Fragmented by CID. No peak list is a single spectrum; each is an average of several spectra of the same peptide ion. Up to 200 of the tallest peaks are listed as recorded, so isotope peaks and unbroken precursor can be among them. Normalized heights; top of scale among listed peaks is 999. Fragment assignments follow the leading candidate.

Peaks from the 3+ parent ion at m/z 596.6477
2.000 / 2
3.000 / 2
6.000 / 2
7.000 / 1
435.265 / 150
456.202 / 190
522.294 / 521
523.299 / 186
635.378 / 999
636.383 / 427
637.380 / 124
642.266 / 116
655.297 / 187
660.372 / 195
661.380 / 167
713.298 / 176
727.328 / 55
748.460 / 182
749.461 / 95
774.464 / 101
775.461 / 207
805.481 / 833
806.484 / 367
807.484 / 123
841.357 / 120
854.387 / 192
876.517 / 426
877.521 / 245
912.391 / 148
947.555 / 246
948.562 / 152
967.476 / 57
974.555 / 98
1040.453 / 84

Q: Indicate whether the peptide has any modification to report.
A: None.

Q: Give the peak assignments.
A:
y3 435.265
int. PTEQ 456.202
y4 522.294
y4 13C 523.299
y5 635.378
y5 13C 636.383
y5 13C2 637.380
b6 642.266
int. PTEQAQ 655.297
b7 713.298
y6 748.460
y6 13C 749.461
y7 805.481
y7 13C 806.484
y7 13C2 807.484
b8 841.357
y8 876.517
y8 13C 877.521
b9 912.391
y9 947.555
y9 13C 948.562
b11 1040.453

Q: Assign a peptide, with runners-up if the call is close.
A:
#1 DAPTEQAQAAGILSFLR, 99%

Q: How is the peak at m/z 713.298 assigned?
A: m/z 713.298 = b7; the first 7 residues (DAPTEQA), charge 1+.

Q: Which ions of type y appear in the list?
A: y3, y4, y5, y6, y7, y8 and y9.